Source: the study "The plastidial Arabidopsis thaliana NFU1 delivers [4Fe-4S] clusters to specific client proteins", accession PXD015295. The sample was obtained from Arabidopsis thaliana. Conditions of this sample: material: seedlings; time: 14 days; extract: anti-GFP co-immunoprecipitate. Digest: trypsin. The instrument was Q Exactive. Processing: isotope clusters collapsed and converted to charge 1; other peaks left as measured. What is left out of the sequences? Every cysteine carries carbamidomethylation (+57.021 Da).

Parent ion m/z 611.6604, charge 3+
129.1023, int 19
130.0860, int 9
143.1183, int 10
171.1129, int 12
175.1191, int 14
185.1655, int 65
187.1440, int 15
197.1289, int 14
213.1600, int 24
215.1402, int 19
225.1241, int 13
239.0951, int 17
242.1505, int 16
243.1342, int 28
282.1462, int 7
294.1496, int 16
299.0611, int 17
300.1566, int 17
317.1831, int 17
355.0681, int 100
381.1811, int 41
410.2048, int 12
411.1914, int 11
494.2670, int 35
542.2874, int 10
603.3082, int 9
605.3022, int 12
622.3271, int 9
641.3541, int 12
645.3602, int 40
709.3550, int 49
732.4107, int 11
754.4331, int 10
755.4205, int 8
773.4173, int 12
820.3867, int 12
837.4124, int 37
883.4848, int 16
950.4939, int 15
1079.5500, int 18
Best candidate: VLQ(deam)GLEIELQSQLSM(ox)K (0.90)
Chemical formula: C79H137N19O28S
Precursor mass error: -0.4 ppm
Intensity explained: 70%
Bond coverage: 10 of 15
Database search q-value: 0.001
Protein match: Keratin, type I cytoskeletal 16 (KRT16, P08779)
Protein positions: 339-354
Measured neutral mass: 1831.959 Da
Order not fixed by the main ion series: V1-L2, Q3-E6, M15-K16
Fragment matches:
y1-H2O: 129.1023
y1-NH3: 130.0860
internal GL-CO: 143.1183
internal GL: 171.1129
a2: 185.1655
b2: 213.1600
internal LQ(deam)-CO: 215.1402
internal LQ: 242.1505
internal LQ(deam): 243.1342
y2: 294.1496
internal LQ(deam)G: 300.1566
y3-CH4SO: 317.1831
y3: 381.1811
y7-H2O^2: 410.2048
y4: 494.2670
y5-NH3: 605.3022
y5: 622.3271
b6: 641.3541
y6-CH4SO: 645.3602
y6: 709.3550
b7: 754.4331
y7-CH4SO: 773.4173
y7-NH3: 820.3867
y7: 837.4124
b8: 883.4848
y8: 950.4939
y9: 1079.5500